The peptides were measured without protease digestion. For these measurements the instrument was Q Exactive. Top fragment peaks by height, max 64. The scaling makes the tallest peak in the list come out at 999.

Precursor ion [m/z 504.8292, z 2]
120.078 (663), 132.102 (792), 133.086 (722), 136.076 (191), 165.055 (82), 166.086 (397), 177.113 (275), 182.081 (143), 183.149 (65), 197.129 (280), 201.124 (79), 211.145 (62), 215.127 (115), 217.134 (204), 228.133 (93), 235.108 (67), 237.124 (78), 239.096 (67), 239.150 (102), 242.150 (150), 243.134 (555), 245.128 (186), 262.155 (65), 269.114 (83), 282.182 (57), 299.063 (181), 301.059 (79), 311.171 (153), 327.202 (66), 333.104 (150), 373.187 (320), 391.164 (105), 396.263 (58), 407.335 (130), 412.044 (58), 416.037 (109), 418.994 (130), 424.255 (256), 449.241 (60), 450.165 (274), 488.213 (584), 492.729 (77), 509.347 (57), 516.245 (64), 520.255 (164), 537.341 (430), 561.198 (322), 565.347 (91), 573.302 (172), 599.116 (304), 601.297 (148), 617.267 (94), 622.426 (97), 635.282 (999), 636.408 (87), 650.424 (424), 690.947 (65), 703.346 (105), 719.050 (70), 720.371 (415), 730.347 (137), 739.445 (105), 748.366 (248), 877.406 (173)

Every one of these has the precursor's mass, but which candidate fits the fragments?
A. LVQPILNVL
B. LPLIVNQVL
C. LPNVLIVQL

C fits best. b and y ions matched: 1 for A, 3 for B and 5 for C.

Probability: 99%
Ions assigned: 132.102 (y1), 183.149 (a2), 211.145 (b2), 242.150 (y2-H2O), 243.134 (y2-NH3), 396.263 (a4), 424.255 (b4), 509.347 (a5), 537.341 (b5), 622.426 (a6), 650.424 (b6)